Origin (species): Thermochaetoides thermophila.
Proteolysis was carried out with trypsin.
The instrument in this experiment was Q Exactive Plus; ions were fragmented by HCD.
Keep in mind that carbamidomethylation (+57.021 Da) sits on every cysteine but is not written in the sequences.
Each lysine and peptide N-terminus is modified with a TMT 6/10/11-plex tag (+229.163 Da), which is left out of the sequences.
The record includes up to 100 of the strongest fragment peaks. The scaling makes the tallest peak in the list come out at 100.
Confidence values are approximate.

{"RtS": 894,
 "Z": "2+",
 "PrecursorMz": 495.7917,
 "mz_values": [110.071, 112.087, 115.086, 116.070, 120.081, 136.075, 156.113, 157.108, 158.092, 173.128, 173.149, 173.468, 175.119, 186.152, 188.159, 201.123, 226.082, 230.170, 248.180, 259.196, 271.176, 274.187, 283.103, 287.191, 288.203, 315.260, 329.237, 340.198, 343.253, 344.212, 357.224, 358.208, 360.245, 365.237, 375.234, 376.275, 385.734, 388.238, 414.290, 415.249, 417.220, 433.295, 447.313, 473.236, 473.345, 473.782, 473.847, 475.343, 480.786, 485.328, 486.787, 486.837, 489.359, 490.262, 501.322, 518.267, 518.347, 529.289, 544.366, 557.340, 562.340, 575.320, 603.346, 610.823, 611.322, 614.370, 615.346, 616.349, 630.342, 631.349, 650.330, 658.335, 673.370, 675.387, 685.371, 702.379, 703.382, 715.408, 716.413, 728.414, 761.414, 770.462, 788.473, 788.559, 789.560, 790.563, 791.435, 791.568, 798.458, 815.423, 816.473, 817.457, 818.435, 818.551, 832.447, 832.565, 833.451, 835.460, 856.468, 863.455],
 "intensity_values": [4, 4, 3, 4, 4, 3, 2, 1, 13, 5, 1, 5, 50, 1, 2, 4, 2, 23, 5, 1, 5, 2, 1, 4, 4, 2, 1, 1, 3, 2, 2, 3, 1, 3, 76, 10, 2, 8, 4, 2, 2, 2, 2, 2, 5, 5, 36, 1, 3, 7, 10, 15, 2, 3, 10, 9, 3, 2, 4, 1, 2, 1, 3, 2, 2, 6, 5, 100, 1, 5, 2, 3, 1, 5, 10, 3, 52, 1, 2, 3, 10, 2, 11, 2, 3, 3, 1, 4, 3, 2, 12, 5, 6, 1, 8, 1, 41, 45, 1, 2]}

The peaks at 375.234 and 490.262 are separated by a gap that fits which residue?
Between the peaks lies a gap of 115.028, matching aspartate (D), for which the residue mass is 115.027.

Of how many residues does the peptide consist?
Length: 7 residues.

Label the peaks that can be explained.
112.087 = Imm-R-NH3, 157.108 = y1-H2O, 158.092 = y1-NH3, 173.128 = int SL-CO, 175.119 = y1, 201.123 = int SL, 230.170 = tag ion, 259.196 = a1, 271.176 = y2-NH3, 287.191 = b1, 288.203 = y2, 357.224 = y3-H2O, 358.208 = y3-NH3, 360.245 = a2, 375.234 = y3, 388.238 = b2, 473.236 = y4-NH3, 486.787 = parent-H2O 2+, 490.262 = y4, 501.322 = b3, 603.346 = y5, 616.349 = b4, 675.387 = a5, 685.371 = b5-H2O, 703.382 = b5, 788.473 = a6, 798.458 = b6-H2O, 816.473 = b6

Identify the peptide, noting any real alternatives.
GTLDSLR, probability 99%

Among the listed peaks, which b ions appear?
b1, b2, b3, b4, b5 and b6.